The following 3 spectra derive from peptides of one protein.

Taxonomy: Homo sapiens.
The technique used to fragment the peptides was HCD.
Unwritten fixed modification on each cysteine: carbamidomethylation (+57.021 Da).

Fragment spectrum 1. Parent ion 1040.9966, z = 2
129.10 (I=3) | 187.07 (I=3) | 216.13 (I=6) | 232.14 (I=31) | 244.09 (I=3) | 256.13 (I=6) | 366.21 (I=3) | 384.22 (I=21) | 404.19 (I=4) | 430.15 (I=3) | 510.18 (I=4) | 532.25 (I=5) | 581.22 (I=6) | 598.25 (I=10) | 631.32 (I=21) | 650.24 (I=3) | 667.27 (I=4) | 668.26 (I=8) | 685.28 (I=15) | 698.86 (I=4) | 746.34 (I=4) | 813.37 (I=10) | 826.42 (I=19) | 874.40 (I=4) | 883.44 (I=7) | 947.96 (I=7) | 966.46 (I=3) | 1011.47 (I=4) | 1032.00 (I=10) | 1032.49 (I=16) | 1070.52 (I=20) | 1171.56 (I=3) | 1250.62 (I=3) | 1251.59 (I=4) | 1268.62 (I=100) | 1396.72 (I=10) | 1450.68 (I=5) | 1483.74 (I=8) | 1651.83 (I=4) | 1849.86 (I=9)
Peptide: GEENPASKPTPVQDVQGDGR - very strong, 99%
Fragment assignments:
- b2, 187.07
- internal SK, 216.13
- y2, 232.14
- internal EN, 244.09
- internal PAS, 256.13
- internal PASK, 384.22
- y4, 404.19
- b4, 430.15
- b5-NH3, 510.18
- y5, 532.25
- b6-NH3, 581.22
- b6, 598.25
- y6, 631.32
- b7-H2O, 667.27
- b7-NH3, 668.26
- b7, 685.28
- y13++, 698.86
- y7, 746.34
- b8, 813.37
- y16++, 826.42
- y8, 874.40
- y17++, 883.44
- y18++, 947.96
- b10, 1011.47
- parent-H2O++, 1032.00
- parent-H2O++ isotope, 1032.49
- y10, 1070.52
- y11, 1171.56
- y12-H2O, 1250.62
- y12-NH3, 1251.59
- y12, 1268.62
- y13, 1396.72
- b14, 1450.68
- y14, 1483.74
- y16, 1651.83
- b18, 1849.86

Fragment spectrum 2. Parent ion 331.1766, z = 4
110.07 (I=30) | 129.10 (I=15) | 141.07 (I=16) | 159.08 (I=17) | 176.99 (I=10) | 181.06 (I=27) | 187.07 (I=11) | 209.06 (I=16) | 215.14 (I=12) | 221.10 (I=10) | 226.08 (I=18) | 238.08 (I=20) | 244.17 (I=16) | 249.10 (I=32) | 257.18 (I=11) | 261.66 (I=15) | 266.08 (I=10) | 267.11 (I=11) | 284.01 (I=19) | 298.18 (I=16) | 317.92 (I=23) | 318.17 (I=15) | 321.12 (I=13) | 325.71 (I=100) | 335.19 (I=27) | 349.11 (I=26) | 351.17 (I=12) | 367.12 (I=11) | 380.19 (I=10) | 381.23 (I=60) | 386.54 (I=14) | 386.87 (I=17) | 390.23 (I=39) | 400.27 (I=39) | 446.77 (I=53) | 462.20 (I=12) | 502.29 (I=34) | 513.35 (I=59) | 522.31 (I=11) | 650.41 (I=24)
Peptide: ENGELEHIRPK - very strong, 99%
Fragment assignments:
- Imm-H, 110.07
- y1-H2O, 129.10
- internal GE-CO, 159.08
- internal GE, 187.07
- b2-H2O, 226.08
- y2, 244.17
- internal EH-H2O, 249.10
- y4++, 257.18
- internal EH, 267.11
- y7+++, 298.18
- y5++, 325.71
- internal LEH, 380.19
- y6-H2O++, 381.23
- y6++, 390.23
- y3, 400.27
- y7++, 446.77
- y8-H2O++, 502.29
- y4, 513.35
- y5, 650.41

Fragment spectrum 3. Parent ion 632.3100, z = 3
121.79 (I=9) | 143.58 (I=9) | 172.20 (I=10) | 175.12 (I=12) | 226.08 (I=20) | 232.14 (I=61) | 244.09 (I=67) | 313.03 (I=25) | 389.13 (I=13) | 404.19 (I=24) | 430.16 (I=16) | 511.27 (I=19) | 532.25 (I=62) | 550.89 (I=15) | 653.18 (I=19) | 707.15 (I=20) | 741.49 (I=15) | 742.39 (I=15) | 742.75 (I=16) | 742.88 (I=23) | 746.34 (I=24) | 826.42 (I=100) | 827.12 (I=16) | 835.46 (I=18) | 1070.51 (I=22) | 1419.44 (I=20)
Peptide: ENPASKPTPVQDVQGDGR - very strong, 99%
Fragment assignments:
- y1, 175.12
- b2-H2O, 226.08
- y2, 232.14
- b2, 244.09
- y4, 404.19
- b10++, 511.27
- y5, 532.25
- y14++, 742.39
- y14++ isotope, 742.88
- y7, 746.34
- y16++, 826.42
- y10, 1070.51

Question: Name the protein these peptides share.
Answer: Platelet-activating factor acetylhydrolase IB subunit alpha1 (PAFAH1B3, Q15102).

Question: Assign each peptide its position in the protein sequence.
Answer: GEENPASKPTPVQDVQGDGR (3-22), ENPASKPTPVQDVQGDGR (5-22), ENGELEHIRPK (85-95).

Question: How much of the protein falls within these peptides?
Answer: 31/231 residues (13%).